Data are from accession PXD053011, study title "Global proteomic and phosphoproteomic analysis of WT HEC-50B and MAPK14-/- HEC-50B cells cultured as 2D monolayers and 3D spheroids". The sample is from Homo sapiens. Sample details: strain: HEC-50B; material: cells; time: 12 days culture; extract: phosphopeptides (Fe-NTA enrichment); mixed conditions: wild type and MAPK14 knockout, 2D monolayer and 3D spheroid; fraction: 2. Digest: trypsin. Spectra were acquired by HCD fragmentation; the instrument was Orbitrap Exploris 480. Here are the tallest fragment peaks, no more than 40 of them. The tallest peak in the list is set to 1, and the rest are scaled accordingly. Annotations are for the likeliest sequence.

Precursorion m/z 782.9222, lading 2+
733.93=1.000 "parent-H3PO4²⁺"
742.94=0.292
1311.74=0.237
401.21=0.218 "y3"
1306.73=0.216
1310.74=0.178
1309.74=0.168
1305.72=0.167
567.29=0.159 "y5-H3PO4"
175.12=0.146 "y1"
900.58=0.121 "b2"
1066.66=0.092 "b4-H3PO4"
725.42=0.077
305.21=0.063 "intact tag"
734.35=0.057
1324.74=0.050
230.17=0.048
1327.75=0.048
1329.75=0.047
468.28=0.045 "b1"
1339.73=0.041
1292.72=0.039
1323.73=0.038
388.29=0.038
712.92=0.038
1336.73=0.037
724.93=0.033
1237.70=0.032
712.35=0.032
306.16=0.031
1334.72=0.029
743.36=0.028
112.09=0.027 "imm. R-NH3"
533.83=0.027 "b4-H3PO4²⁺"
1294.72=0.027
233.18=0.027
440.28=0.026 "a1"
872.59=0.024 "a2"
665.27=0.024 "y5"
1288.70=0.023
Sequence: (+304.21)-YK(+304.21)PS(+79.97)PER - 95%
Modifications: a TMTpro tag on the N-terminus, a TMTpro tag on K2 and phosphorylation on S4 | Molecular formula: C55[13C]14H112N13[15N]4O21P | Theoretical neutral mass: 1563.8307 Da | Measured neutral mass: 1563.830 Da